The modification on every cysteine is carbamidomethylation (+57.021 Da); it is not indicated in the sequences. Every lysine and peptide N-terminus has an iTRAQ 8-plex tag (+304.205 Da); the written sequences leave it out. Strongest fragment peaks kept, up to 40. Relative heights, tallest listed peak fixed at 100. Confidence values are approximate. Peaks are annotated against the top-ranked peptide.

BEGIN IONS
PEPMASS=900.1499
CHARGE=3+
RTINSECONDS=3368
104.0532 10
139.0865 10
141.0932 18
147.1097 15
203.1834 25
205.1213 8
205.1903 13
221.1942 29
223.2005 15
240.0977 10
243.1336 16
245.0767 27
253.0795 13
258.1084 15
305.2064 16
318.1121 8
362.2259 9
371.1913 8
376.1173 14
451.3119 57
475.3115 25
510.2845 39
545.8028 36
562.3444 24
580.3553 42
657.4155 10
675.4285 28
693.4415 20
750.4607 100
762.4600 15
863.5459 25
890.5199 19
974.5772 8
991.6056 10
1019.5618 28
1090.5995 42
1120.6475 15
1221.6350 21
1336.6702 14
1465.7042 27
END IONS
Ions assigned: y(1) (451.3119) | y(2) (580.3553) | y(3) (693.4415) | y(4) (750.4607) | y(5) (863.5459) | y(6) (991.6056) | y(7) (1120.6475) | b(1) (362.2259) | b(2) (475.3115) | b(3) (562.3444) | b(4) (675.4285) | b(5) (762.4600) | b(6) (890.5199) | b(7) (1019.5618) | b(8) (1090.5995) | b(9) (1221.6350) | b(10) (1336.6702) | b(11) (1465.7042) | y(6)-NH3 (974.5772) | b(4)-H2O (657.4155) | internal-QE-H2O (240.0977) | internal-EI (243.1336) | internal-DE (245.0767) | internal-QE (258.1084) | internal-AMD (318.1121) | internal-IEQ (371.1913) | internal-MDE (376.1173) | immonium M (104.0532)
Sequence: GLSLSQEAMDEIEQLGLEK
Match confidence: confident, 99%
Mods: only the fixed ones | Precursor error: -2.9 ppm | Cleavages seen: 18 of 18 | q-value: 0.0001 | Organism: Penaeus vannamei | Specificity: one end was not made by the enzyme | Order not shown by the fragments: none

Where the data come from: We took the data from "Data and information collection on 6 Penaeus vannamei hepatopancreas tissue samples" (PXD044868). Source species: Penaeus vannamei. Sample conditions: material: hepatopancreas; treatment: white spot syndrome virus infection; time: 12 h post infection. Proteins were digested with trypsin. What were the spectra measured on? Q Exactive HF.